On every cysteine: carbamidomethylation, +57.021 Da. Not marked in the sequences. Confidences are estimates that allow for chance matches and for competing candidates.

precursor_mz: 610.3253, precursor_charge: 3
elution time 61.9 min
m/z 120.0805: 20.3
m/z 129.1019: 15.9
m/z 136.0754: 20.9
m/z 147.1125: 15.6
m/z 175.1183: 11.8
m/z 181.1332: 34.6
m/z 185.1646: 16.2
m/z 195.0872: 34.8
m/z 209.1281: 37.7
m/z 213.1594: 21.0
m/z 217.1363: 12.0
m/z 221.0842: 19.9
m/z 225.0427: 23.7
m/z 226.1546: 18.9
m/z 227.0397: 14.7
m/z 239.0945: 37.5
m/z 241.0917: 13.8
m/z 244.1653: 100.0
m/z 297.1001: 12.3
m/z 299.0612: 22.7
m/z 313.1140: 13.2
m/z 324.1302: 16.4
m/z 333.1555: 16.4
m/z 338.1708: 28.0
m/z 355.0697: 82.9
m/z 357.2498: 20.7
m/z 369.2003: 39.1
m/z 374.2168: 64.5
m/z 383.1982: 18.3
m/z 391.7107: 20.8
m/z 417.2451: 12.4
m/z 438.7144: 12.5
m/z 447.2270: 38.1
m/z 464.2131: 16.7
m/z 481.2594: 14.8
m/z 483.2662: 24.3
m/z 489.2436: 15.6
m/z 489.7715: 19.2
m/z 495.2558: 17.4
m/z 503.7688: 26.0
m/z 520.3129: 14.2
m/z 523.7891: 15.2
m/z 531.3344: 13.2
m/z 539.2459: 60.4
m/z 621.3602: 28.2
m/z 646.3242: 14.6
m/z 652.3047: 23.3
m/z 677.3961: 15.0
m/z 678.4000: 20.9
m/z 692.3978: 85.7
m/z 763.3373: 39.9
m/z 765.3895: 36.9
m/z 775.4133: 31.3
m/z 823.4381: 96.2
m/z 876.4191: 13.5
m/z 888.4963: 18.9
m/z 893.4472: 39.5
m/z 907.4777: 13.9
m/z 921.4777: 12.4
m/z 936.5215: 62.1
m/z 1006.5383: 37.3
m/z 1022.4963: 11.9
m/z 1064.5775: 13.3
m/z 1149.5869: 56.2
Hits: {"GHEKEALQLMATYLPK": "99%"}
PTMs: none
Formula: C82H133N21O24S
Calculated mass: 1827.9553 Da
Precursor error: -0.7 ppm
Intensity explained: 47%
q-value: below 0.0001
Protein: 26S proteasome non-ATPase regulatory subunit 1 (PSMD1, Q99460)
Protein positions: 414-429
Species: Homo sapiens
Measured neutral mass: 1827.954 Da
Order not fixed by the main ion series: G1-H2, K4-A6
Peak annotations: y(1) at 147.1125 | y(2) at 244.1653 | y(3) at 357.2498 | y(4) at 520.3129 | y(5) at 621.3602 | y(6) at 692.3978 | y(7) at 823.4381 | y(8) at 936.5215 | y(9) at 1064.5775 | b(2) at 195.0872 | b(3) at 324.1302 | b(6) at 652.3047 | b(7) at 765.3895 | b(7)++ at 383.1982 | b(8) at 893.4472 | b(8)++ at 447.2270 | b(9) at 1006.5383 | b(9)++ at 503.7688 | y(1)-H2O at 129.1019 | y(2)-H2O at 226.1546 | y(9)-H2O++ at 523.7891 | b(8)-NH3 at 876.4191 | b(8)-NH3++ at 438.7144 | b(9)-NH3++ at 495.2558 | b(12)-H2O++ at 646.3242 | Y immonium at 136.0754

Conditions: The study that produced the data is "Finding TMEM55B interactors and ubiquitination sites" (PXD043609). The analysed material came from Homo sapiens. Sample details: strain: U2OS; material: cells; genotype: overexpression of TMEM55B-GFP; extract: GFP immunoprecipitation, gel bands. Digest: trypsin. Fragmentation was carried out by HCD, with Orbitrap Fusion Lumos as the instrument.